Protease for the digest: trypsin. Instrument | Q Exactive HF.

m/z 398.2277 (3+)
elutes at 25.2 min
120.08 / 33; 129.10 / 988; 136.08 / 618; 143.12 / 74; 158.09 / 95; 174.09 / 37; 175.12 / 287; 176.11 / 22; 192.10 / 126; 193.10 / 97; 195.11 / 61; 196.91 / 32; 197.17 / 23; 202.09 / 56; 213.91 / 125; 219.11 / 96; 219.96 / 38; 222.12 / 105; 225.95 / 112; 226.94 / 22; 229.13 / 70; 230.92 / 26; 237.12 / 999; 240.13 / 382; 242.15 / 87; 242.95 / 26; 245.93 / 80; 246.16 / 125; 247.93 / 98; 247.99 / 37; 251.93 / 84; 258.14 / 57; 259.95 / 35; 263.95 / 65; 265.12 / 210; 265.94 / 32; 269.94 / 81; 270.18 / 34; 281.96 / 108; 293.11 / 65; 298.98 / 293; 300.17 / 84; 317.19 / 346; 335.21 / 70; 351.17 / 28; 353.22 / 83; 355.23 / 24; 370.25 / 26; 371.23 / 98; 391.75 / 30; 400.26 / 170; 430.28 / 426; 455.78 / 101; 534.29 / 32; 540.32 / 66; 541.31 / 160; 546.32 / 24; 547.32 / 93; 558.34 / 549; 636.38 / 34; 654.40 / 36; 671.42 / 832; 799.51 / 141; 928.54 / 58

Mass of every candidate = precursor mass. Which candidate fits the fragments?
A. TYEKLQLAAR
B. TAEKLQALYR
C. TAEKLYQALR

TYEKLQLAAR (A). Matches among the b and y ions: 10 for A, 2 for B and 2 for C.

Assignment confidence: 99%
Labelled peaks: 175.12 -> y1; 246.16 -> y2; 317.19 -> y3; 430.28 -> y4; 558.34 -> y5; 671.42 -> y6; 799.51 -> y7; 400.26 -> y7++; 546.32 -> y9++; 265.12 -> b2; 158.09 -> y1-NH3; 229.13 -> y2-NH3; 300.17 -> y3-NH3; 541.31 -> y5-NH3; 654.40 -> y6-NH3; 391.75 -> y7-NH3++; 455.78 -> y8-H2O++; 237.12 -> a2; 240.13 -> internal-EK-H2O; 242.15 -> internal-LQ; 258.14 -> internal-EK; 293.11 -> internal-YE; 353.22 -> internal-EKL-H2O; 355.23 -> internal-LQL; 370.25 -> internal-KLQ; 371.23 -> internal-EKL; 534.29 -> internal-YEKL; 136.08 -> immonium Y